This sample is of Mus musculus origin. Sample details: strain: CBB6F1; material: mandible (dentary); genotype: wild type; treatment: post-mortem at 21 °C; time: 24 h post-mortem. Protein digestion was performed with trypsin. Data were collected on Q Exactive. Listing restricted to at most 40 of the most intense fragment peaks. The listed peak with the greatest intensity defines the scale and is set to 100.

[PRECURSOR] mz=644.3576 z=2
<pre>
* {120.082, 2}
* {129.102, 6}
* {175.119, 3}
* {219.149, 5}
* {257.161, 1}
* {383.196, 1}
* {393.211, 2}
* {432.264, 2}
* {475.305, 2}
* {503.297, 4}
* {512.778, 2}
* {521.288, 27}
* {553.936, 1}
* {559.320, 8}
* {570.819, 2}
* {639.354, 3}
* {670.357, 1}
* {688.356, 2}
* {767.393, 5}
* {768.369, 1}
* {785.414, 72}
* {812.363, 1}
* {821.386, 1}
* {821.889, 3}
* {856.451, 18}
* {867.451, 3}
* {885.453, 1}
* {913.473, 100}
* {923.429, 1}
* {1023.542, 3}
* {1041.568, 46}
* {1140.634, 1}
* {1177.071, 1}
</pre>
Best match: FVKGAPEGVIDR (confident)
PTMs: none
Monoisotopic mass: 1286.6983 Da
Share of listed intensity explained: 90%
Cleavages seen: 8 of 11
Precursor neutral mass: 1286.701 Da
Termini: one end was not made by the enzyme
Order taken from the database: G8-D11
Assignments: 120.082 imm. F, 175.119 y1, 219.149 a2, 257.161 internal KGA, 393.211 y7²⁺, 432.264 b4, 475.305 a5, 503.297 b5, 512.778 y10-NH3²⁺, 521.288 y10²⁺, 559.320 y5, 570.819 y11²⁺, 670.357 y6-H2O, 688.356 y6, 785.414 y7, 856.451 y8, 913.473 y9, 1041.568 y10, 1140.634 y11